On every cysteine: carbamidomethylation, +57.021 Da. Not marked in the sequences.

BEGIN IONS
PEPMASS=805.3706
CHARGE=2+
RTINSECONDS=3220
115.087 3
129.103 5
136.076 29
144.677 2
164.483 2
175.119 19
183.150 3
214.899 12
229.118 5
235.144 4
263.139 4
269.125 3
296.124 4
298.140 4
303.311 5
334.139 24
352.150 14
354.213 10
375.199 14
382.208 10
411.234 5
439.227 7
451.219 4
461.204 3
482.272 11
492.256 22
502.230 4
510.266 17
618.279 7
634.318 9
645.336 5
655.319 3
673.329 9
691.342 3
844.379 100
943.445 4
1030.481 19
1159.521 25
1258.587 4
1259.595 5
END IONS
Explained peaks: 136.076 (Imm-Y), 175.119 (y1), 229.118 (internal VE), 235.144 (internal YV-CO), 263.139 (internal YV), 334.139 (b3-H2O), 352.150 (b3), 375.199 (y3), 451.219 (b4), 618.279 (y6), 844.379 (y8), 943.445 (y9), 1030.481 (y10), 1159.521 (y11), 1258.587 (y12), 1259.595 (y12 iso1)
Assignment: TSYVESVPEGADAER (high)
Error: -0.1 ppm
Bonds covered: 8 of 14
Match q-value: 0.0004
Stretches of unproven order: T1-Y3, P8-E9, G10-D12, A13-E14

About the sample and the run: Digestion was done with trypsin. The measurements were made on Q Exactive HF.